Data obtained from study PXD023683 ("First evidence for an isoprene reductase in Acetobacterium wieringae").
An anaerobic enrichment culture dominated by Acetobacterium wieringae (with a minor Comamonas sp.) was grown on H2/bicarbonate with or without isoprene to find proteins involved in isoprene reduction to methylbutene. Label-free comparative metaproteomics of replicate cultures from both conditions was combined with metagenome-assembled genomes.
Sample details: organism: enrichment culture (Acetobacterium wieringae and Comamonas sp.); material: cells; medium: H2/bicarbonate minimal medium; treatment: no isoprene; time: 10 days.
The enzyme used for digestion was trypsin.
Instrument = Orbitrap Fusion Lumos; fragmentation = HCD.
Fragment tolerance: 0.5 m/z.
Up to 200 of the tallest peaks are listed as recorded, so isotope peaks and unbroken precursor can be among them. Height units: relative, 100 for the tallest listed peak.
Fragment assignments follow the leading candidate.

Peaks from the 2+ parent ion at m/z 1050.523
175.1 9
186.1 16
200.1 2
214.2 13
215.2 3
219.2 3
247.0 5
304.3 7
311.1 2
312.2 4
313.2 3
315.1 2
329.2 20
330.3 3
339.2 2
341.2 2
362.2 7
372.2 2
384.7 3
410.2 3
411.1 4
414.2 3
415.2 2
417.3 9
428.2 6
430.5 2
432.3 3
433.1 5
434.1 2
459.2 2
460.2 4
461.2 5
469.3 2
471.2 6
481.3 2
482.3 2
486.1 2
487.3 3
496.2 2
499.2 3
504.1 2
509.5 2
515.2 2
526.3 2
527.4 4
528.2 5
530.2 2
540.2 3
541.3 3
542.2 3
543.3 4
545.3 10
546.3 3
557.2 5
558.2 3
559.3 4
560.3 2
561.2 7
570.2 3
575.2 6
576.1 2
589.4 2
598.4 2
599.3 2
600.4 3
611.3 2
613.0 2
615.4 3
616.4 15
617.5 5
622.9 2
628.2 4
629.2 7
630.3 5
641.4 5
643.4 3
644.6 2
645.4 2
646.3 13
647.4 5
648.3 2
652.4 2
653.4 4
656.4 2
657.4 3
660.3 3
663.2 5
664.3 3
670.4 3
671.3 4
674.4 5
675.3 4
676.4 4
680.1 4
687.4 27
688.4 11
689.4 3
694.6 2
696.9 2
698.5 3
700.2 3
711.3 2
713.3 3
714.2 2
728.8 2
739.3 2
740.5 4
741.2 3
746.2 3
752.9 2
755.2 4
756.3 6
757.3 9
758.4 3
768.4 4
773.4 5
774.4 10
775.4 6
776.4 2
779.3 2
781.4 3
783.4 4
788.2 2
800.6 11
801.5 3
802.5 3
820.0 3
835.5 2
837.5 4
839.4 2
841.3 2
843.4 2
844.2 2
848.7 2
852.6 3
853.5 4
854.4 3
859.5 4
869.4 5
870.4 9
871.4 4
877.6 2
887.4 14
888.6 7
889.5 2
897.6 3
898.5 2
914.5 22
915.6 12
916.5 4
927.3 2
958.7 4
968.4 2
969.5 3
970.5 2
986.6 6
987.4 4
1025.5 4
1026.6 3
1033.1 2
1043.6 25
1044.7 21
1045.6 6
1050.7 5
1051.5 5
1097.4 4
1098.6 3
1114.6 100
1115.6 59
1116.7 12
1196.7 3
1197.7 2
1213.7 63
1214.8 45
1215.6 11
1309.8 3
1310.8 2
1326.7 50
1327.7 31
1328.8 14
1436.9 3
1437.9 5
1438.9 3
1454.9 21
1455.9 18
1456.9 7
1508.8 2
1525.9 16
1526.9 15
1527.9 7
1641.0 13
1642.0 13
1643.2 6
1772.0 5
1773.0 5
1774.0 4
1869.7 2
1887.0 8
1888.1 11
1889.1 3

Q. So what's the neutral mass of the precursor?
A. By the relation M = (m/z − 1.00728) × 2, M is 2099.031 Da.

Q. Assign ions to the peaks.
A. y(1) +R = 175.1, y(2) +E = 304.3, y(3) +L = 417.3, y(4) +Q = 545.3, y(5) +A = 616.4, y(6) +A = 687.4, y(7) +I = 800.6, y(8) +N = 914.5, y(9) +E = 1043.6, y(10) +A = 1114.6, y(11) +V = 1213.7, y(12) +L = 1326.7, y(13) +Q = 1454.9, y(14) +A = 1525.9, y(15) +D = 1641.0, y(16) +M = 1772.0, y(17) +D = 1887.0, b(2) +NV = 214.2, b(3) +D = 329.2, b(4) +M = 460.2, b(5) +D = 575.2, b(6) +A = 646.3, b(7) +Q = 774.4, b(8) +L = 887.4, b(9) +V = 986.6, y(4)-H2O = 527.4, y(6)-NH3 = 670.4, y(11)-NH3 = 1196.7, y(13)-H2O = 1436.9, b(3)-H2O = 311.1, b(3)-NH3 = 312.2, b(5)-H2O = 557.2, b(6)-H2O = 628.2, b(6)-NH3 = 629.2, b(7)-H2O = 756.3, b(7)-NH3 = 757.3, b(8)-H2O = 869.4, b(8)-NH3 = 870.4, b(9)-NH3 = 969.5, a(2) = 186.1, a(4) = 432.3, a(8) = 859.5, y(4) iso1 = 546.3, b(5) iso1 = 576.1, y(5) iso1 = 617.5, b(6) iso1 = 647.4, y(6) iso1 = 688.4, b(7)-NH3 iso1 = 758.4, b(7) iso1 = 775.4, y(7) iso1 = 801.5, b(8)-NH3 iso1 = 871.4, b(8) iso1 = 888.6, y(8) iso1 = 915.6, b(9)-NH3 iso1 = 970.5, b(9) iso1 = 987.4, y(9) iso1 = 1044.7, y(10) iso1 = 1115.6, y(11)-NH3 iso1 = 1197.7, y(11) iso1 = 1214.8, y(12) iso1 = 1327.7, y(13) iso1 = 1455.9, y(14) iso1 = 1526.9, y(15) iso1 = 1642.0, y(16) iso1 = 1773.0, y(17) iso1 = 1888.1

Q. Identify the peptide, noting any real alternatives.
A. {"NVDMDAQLVAENIAAQLER": "near certain, 99%"}